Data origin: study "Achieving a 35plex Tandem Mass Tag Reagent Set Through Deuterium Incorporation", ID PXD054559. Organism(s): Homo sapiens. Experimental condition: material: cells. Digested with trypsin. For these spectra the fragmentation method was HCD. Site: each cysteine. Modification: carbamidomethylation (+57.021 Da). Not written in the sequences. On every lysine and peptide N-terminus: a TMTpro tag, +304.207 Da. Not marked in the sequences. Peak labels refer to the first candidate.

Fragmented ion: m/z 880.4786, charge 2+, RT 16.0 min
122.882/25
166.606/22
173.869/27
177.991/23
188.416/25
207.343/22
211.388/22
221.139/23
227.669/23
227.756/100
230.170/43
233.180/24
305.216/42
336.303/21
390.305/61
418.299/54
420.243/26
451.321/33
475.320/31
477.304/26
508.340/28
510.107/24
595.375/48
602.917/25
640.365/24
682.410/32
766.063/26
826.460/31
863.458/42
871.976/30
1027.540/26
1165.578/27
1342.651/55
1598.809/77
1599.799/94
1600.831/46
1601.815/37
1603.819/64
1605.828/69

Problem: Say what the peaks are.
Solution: 305.216 is intact tag, 390.305 is a1, 418.299 is b1, 451.321 is y1, 475.320 is b2, 508.340 is y2, 595.375 is y3, 682.410 is y4, 826.460 is y6, 1027.540 is y8, 1165.578 is b11, 1342.651 is y13

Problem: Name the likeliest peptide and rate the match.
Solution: LGGSGGSNGSSSGK
Match confidence: 0.99

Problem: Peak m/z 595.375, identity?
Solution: m/z 595.375 represents y3, namely the last 3 residues (SGK), charge 1+.

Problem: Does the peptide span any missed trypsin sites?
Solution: Missed cleavages: none.

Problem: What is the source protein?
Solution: RNA-binding protein 15 (RBM15, Q96T37), residues 74 to 87.